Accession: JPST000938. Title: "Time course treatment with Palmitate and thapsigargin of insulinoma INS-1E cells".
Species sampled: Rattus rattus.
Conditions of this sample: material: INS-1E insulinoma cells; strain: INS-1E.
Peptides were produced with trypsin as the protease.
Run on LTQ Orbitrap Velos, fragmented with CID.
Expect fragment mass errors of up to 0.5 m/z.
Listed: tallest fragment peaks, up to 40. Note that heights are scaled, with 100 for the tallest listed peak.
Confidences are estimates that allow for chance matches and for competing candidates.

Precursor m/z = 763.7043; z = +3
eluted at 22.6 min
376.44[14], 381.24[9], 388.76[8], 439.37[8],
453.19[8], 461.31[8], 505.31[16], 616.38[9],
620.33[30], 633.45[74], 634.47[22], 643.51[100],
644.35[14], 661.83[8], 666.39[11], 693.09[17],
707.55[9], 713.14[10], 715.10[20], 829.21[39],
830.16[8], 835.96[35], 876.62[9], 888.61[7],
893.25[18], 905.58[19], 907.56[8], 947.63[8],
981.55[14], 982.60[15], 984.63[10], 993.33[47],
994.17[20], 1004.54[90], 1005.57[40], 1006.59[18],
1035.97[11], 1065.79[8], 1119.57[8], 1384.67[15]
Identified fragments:
376.44 b1
388.76 b4++
453.19 b5++
461.31 y4
505.31 b2
616.38 y6-NH3
620.33 b3
633.45 y6
634.47 y6 isotope
643.51 b9++
693.09 y14++
707.55 b11++
829.21 b13++
876.62 y8
888.61 b5-NH3
893.25 y17++
905.58 b5
947.63 y9
984.63 b6-H2O
1004.54 y10
1005.57 y10 isotope
1119.57 y11
1384.67 y14
Top candidate: (itraq8)-AEDREPPADGAQDATGTQR
Assignment confidence: 99%
Precursor mass error: -1.1 ppm | Share of listed intensity explained: 69% | Bonds covered: 11 of 18 | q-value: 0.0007 | From protein: Ubiquitin carboxyl-terminal hydrolase 8 (Usp8, D3ZN39) | Position in protein: 529-547 | Neutral mass: 2288.091 Da